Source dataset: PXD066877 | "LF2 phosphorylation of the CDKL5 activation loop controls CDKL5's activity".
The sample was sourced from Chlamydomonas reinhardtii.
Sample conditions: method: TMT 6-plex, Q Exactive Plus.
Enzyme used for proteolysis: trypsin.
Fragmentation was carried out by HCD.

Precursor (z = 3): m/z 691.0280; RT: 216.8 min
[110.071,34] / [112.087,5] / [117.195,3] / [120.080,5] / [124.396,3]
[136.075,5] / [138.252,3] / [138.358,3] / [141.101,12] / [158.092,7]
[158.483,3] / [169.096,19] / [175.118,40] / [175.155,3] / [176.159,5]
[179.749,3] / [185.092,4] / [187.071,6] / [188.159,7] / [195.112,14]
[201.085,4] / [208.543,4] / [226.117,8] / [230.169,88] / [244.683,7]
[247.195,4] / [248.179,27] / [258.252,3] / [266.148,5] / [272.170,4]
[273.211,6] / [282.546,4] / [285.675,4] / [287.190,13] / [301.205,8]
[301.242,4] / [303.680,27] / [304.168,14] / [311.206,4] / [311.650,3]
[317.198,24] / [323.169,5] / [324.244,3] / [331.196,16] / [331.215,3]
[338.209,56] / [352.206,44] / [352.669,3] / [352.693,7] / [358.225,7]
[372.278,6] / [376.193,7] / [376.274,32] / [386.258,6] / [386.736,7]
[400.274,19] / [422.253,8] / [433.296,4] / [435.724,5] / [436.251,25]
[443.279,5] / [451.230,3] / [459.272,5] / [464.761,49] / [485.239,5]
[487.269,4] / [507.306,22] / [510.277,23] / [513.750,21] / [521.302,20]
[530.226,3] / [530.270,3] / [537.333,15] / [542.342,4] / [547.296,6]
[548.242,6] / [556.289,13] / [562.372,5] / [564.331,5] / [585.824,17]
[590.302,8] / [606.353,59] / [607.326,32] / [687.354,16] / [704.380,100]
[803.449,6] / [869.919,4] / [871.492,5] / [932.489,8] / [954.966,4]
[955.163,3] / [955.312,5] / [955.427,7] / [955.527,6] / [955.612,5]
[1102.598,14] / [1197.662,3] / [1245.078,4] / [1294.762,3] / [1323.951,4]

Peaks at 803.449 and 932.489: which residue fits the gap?
The gap equals 129.040 and corresponds to glutamate (E), which has a residue mass of 129.043.

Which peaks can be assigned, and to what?
imm. H (110.071), imm. R-NH3 (112.087), int. PA-CO (141.101), y1-NH3 (158.092), int. PA (169.096), y1 (175.118), int. PP (195.112), int. PAG (226.117), whole tag (230.169), int. PPA (266.148), b1 (287.190), b4-H3PO4^2 (303.680), y5^2 (304.168), int. PPAG (323.169), b5-H3PO4^2 (352.206), b4^2 (352.669), y6^2 (352.693), a2 (372.278), b2 (400.274), b7-H3PO4^2 (436.251), b8-H3PO4^2 (464.761), b7^2 (485.239), y4 (510.277), b8^2 (513.750), b9-H3PO4^2 (521.302), int. PPPTH (530.270), b3 (537.333), b10-H3PO4^2 (585.824), y5-NH3 (590.302), b4-H3PO4 (606.353), y5 (607.326), y6-NH3 (687.354), y6 (704.380), y7 (803.449), b7-H3PO4 (871.492), y8 (932.489), y10 (1102.598)

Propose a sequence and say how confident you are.
[+229.1629]-GLHS[+79.9663]PPAGLEVPPPTHR
Confidence: 99%

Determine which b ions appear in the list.
b1, b2, b3, b4, b7 and b8.